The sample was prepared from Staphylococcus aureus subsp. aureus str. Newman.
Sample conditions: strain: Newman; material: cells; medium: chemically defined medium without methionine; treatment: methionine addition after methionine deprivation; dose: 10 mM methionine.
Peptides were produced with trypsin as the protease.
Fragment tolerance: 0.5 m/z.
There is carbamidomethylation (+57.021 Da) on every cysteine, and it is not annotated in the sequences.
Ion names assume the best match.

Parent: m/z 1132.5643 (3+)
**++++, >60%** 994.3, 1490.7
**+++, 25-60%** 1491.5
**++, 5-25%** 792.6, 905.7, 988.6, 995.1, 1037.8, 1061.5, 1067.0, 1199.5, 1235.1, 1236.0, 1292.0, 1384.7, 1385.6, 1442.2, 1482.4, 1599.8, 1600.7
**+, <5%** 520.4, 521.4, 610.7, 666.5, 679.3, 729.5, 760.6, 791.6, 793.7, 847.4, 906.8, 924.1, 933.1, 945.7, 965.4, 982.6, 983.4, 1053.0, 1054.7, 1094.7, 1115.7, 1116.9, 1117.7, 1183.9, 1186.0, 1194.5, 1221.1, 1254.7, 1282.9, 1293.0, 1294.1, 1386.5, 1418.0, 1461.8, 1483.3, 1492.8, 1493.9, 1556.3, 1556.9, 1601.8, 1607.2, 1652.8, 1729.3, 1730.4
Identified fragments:
- 521.4: y4
- 792.6: y7
- 905.7: y8
- 933.1: y16^2
- 1061.5: y18^2
- 1199.5: y20^2
- 1235.1: y21^2
- 1292.0: y22^2
- 1384.7: y23^2
- 1490.7: y25^2
- 1037.8: y26^3
- 1067.0: y27^3
- 1385.6: b12-H2O or b24-H2O^2
- 793.7: y7 13C
- 906.8: y8 13C
Leading candidate: VVSMPNWNAFEQQSEEYK[+8.0142]ESVIPSSVTK[+8.0142]R[+10.0083]
Certainty: fairly high
PTMs: a heavy SILAC label on K18, a heavy SILAC label on K28 and a heavy SILAC label on R29
Chemical formula: C130[13C]18H229N31[15N]8O49S
Calculated mass: 3394.6714 Da
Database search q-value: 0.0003
Taxon: Staphylococcus aureus
Order taken from the database: P5-N6, F10-E11, S14-V21, P23-S25, V26-R29